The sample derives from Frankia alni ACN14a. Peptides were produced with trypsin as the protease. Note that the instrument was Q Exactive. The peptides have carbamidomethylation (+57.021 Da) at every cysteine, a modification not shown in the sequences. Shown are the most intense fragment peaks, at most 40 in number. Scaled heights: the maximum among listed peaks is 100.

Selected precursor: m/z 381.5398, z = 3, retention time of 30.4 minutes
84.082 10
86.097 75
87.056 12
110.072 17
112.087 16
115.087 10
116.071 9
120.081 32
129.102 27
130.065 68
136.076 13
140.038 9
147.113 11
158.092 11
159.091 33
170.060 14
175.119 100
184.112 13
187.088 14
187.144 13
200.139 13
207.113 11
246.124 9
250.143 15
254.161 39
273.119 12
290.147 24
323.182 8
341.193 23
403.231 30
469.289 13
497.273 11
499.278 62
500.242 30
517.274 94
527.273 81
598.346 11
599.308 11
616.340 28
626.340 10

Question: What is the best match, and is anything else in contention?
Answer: RPSWVNLDR
Assignment confidence: 99%
Runners-up: none close

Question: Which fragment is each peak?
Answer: 175.119 = y1, 517.274 = y4, 527.273 = b4, 86.097 = imm L/I, 499.278 = a4, 254.161 = b2, 159.091 = imm W, 403.231 = y3, 500.242 = y4-17, 616.340 = y5, 290.147 = y2, 341.193 = b3, 112.087 = imm R-17, 273.119 = y2-17, 87.056 = imm N, 158.092 = y1-17, 598.346 = a5, 626.340 = b5, 323.182 = b3-18

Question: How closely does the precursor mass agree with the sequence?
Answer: Compared with the calculated m/z (381.5404), the error amounts to -1.5 ppm.

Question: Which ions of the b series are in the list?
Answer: b2, b3, b4 and b5.

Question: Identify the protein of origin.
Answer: PemK-like protein (FRAAL0833, Q0RSG1), residues 177 to 185.